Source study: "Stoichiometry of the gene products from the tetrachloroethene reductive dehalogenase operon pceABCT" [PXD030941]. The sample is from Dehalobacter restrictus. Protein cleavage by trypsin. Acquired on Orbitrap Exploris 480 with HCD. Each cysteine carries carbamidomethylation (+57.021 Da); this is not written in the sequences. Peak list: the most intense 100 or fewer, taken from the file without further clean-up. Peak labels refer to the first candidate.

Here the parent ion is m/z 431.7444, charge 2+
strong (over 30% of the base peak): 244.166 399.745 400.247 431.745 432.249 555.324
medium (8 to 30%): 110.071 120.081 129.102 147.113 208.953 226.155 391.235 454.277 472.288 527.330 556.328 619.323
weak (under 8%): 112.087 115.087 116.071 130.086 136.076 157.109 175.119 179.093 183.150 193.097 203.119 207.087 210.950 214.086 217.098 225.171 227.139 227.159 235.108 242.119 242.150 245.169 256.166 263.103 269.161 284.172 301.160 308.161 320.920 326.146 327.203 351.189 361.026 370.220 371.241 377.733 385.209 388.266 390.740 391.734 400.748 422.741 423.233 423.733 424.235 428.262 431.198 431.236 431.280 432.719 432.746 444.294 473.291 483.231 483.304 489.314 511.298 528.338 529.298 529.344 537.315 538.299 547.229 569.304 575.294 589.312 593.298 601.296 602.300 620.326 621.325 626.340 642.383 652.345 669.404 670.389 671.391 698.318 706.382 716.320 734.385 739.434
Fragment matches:
147.113,y1
244.166,y2
593.298,y5
706.382,y6
371.241,b3
472.288,b4
619.323,b5
129.102,y1-H2O
130.086,y1-NH3
226.155,y2-H2O
227.139,y2-NH3
327.203,y3-CH4SO
529.298,y5-CH4SO
642.383,y6-CH4SO
454.277,b4-H2O
555.324,b5-CH4SO
301.160,b5-H2O 2+
444.294,a4
399.745,precursor-CH4SO 2+
422.741,precursor-H2O 2+
423.233,precursor-NH3 2+
431.745,precursor 2+
112.087,immonium R-NH3
227.159,y2-H2O iso1
245.169,y2 iso1
400.247,precursor-CH4SO 2+ iso1
400.748,precursor-CH4SO 2+ iso2
423.733,precursor-NH3 2+ iso1
432.249,precursor 2+ iso1
432.746,precursor 2+ iso2
473.291,b4 iso1
556.328,b5-CH4SO iso1
620.326,b5 iso1
621.325,b5 iso2
Possible sequences:
1) RLTTM(+15.99)PK - 99%
PTMs: oxidation on M5
Monoisotopic mass: 861.4742 Da
Matched intensity: 65%
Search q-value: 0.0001
Taxon: Dehalobacter restrictus